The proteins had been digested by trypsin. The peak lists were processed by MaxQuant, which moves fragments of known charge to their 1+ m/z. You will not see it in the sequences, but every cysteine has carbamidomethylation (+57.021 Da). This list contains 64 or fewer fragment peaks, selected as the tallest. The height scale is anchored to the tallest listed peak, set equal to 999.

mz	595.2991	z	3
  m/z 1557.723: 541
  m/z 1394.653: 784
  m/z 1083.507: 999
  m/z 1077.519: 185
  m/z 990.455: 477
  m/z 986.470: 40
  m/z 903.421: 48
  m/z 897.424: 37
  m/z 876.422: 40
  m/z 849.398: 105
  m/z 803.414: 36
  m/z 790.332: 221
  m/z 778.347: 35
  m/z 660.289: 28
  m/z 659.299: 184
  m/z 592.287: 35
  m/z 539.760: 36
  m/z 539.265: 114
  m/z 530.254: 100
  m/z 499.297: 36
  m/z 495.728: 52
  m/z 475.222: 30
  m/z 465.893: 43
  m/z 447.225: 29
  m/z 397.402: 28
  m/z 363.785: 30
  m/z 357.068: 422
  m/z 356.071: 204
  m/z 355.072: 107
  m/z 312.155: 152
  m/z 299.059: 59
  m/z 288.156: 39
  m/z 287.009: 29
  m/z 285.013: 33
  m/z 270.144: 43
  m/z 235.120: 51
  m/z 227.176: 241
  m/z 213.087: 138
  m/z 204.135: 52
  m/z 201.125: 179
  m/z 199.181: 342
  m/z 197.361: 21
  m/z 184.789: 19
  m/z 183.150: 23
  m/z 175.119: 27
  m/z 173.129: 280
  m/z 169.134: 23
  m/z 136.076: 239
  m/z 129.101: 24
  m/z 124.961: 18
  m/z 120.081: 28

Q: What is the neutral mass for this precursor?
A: Subtract 1.00728 from the m/z and multiply the result by 3: 1782.875 Da.

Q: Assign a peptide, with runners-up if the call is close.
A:
1. LLYPDVPHAWLCDGK: 99%

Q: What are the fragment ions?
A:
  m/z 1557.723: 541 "y13"
  m/z 1394.653: 784 "y12"
  m/z 1083.507: 999 "y9"
  m/z 1077.519: 185 "n/a"
  m/z 990.455: 477 "n/a"
  m/z 986.470: 40 "n/a"
  m/z 903.421: 48 "n/a"
  m/z 897.424: 37 "n/a"
  m/z 876.422: 40 "n/a"
  m/z 849.398: 105 "y7"
  m/z 803.414: 36 "n/a"
  m/z 790.332: 221 "n/a"
  m/z 778.347: 35 "y6"
  m/z 660.289: 28 "n/a"
  m/z 659.299: 184 "n/a"
  m/z 592.287: 35 "n/a"
  m/z 539.760: 36 "n/a"
  m/z 539.265: 114 "n/a"
  m/z 530.254: 100 "n/a"
  m/z 499.297: 36 "n/a"
  m/z 495.728: 52 "n/a"
  m/z 475.222: 30 "int(YPDV)"
  m/z 465.893: 43 "n/a"
  m/z 447.225: 29 "n/a"
  m/z 397.402: 28 "n/a"
  m/z 363.785: 30 "n/a"
  m/z 357.068: 422 "n/a"
  m/z 356.071: 204 "n/a"
  m/z 355.072: 107 "n/a"
  m/z 312.155: 152 "int(PDV)"
  m/z 299.059: 59 "n/a"
  m/z 288.156: 39 "n/a"
  m/z 287.009: 29 "n/a"
  m/z 285.013: 33 "n/a"
  m/z 270.144: 43 "n/a"
  m/z 235.120: 51 "int(PH)"
  m/z 227.176: 241 "b2"
  m/z 213.087: 138 "int(PD)"
  m/z 204.135: 52 "y2"
  m/z 201.125: 179 "n/a"
  m/z 199.181: 342 "a2"
  m/z 197.361: 21 "n/a"
  m/z 184.789: 19 "n/a"
  m/z 183.150: 23 "n/a"
  m/z 175.119: 27 "n/a"
  m/z 173.129: 280 "n/a"
  m/z 169.134: 23 "n/a"
  m/z 136.076: 239 "immonium Y"
  m/z 129.101: 24 "y1-H2O"
  m/z 124.961: 18 "n/a"
  m/z 120.081: 28 "n/a"

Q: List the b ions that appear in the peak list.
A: b2.

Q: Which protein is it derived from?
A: [histone H3]-dimethyl-L-lysine(9) demethylase (LOC118276070, A0A9R0F6Z2, Spodoptera frugiperda), residues 1614 to 1628 (other genes whose proteins hold it: 3).